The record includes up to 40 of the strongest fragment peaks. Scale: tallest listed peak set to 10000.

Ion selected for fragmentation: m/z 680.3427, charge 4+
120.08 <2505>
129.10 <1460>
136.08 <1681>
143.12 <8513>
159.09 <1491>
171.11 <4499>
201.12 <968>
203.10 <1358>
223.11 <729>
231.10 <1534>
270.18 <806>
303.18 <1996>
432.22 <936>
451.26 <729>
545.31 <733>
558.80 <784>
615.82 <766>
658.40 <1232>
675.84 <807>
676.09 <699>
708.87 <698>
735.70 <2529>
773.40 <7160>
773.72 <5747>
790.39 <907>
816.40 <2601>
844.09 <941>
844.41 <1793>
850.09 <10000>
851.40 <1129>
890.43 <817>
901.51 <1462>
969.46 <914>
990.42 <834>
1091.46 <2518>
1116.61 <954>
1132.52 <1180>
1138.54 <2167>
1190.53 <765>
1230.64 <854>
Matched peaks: 303.18 = y2 +QR; 432.22 = y3 +E; 545.31 = y4 +L; 658.40 = y5 +L; 901.51 = y7 +KD; 451.26 = y7(2+); 1116.61 = y9 +SQ; 558.80 = y9(2+); 1230.64 = y10 +N; 615.82 = y10(2+); 708.87 = y11(2+) +W; 790.39 = y12(2+) +Y; 890.43 = y14(2+) +AE; 735.70 = y18(3+); 773.40 = y19(3+) +L; 816.40 = y20(3+) +E; 850.09 = y21(3+) +T; 171.11 = b2 +AV; 143.12 = a2; 675.84 = precursor-H2O(4+); 676.09 = precursor-NH3(4+); 201.12 = int(VT); 203.10 = int(TE-CO); 231.10 = int(TE); 136.08 = Y immonium; 159.09 = W immonium
Likeliest peptide: AVTELGRPDAEYWNSQKDLLEQR
Probability: 99%
Not ruled out: nothing close
Cleavages seen: 14 of 22
Precursor neutral mass: 2717.342 Da
Order not shown by the fragments: A1-V2, G6-D9, A10-E11, S15-Q16, K17-D18, Q22-R23

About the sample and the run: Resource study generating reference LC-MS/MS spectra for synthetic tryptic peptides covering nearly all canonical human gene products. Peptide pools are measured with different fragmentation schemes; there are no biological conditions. Conditions of this sample: run type: standard. Precursor fragmentation: HCD. The sample consists of synthetic peptides.